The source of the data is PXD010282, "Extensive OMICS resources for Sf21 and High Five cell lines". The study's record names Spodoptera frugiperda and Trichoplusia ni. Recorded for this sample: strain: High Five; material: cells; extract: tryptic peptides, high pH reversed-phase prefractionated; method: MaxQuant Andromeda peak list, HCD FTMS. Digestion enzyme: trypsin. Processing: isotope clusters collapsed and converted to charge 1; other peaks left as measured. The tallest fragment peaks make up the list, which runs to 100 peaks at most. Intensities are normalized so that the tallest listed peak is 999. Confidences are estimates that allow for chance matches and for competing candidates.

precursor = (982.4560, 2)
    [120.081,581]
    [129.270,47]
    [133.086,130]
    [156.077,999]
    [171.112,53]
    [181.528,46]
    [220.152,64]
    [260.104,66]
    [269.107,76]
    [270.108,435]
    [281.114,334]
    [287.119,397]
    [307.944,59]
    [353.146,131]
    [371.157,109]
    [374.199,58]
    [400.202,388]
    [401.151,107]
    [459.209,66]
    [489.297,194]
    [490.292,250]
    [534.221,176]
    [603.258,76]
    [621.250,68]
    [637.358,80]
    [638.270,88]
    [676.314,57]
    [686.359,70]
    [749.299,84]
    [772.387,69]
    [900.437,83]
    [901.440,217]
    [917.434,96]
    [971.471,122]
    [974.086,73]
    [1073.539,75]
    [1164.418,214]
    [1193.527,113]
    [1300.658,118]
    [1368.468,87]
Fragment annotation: y(1) = 156.077 | y(2) = 287.119 | y(3) = 400.202 | y(6) = 772.387 | y(7) = 900.437 | y(8) = 971.471 | b(4) = 401.151 | y(2)-H2O = 269.107 | int PGD = 270.108 | int PGDT = 371.157 | int PGDTY = 534.221 | int PGDTYS = 621.250
Candidates, best first:
  MPGDTYSQLAQMQILMH (90%)
Modifications: none
Chemical formula: C84H134N22O26S3
Mass error: -1.4 ppm
Observed mass: 1962.897 Da
Stretches of unproven order: M1-D4, T5-L9, M12-I14